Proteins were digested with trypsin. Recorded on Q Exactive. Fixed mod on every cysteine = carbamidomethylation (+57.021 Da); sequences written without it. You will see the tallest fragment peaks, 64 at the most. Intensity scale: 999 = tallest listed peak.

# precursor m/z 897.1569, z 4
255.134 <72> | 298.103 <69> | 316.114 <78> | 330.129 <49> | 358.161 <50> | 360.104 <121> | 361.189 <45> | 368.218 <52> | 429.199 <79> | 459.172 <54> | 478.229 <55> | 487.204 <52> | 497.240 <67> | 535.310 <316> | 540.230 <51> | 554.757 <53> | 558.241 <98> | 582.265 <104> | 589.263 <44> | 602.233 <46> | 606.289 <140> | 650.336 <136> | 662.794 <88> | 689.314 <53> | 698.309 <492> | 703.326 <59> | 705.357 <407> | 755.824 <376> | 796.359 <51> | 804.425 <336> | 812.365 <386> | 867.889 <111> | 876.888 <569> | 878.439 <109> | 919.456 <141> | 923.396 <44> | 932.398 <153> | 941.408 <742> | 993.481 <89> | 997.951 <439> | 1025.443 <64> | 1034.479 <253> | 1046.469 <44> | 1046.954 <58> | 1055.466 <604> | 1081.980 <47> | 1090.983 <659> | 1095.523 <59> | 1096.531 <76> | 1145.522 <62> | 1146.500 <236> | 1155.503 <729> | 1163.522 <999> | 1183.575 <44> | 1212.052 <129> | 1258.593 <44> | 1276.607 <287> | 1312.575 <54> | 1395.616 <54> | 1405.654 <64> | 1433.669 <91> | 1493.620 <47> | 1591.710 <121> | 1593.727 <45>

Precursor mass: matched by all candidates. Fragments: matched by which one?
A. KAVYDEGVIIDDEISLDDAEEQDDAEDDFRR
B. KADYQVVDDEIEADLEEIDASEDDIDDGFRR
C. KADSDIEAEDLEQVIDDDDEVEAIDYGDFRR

The answer is B, KADYQVVDDEIEADLEEIDASEDDIDDGFRR.

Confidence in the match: firm
Fragment ions: 298.103 [int. EAD-H2O], 316.114 [int. EAD], 330.129 [int. VDD], 358.161 [int. DEI], 360.104 [int. DDE], 429.199 [int. VVDD], 459.172 [int. VDDE], 478.229 [b4], 487.204 [int. DEIE], 497.240 [y8++], 535.310 [y4], 554.757 [y9++], 582.265 [b10++], 589.263 [b5-NH3], 606.289 [b5], 650.336 [y5], 662.794 [y11++], 698.309 [y12++], 703.326 [b12++], 705.357 [b6], 755.824 [y13++], 796.359 [b14++], 804.425 [b7], 812.365 [y14++], 867.889 [y15-H2O++], 876.888 [y15++], 919.456 [b8], 932.398 [y16-H2O++], 941.408 [y16++], 993.481 [y8], 997.951 [y17++], 1034.479 [b9], 1046.954 [y18-NH3++], 1055.466 [y18++], 1081.980 [y19-H2O++], 1090.983 [y19++], 1145.522 [b10-H2O], 1146.500 [b10-NH3], 1155.503 [y20++], 1163.522 [b10], 1212.052 [y21++], 1258.593 [b11-H2O], 1276.607 [b11], 1395.616 [y12], 1405.654 [b12], 1493.620 [y13-NH3], 1591.710 [b14]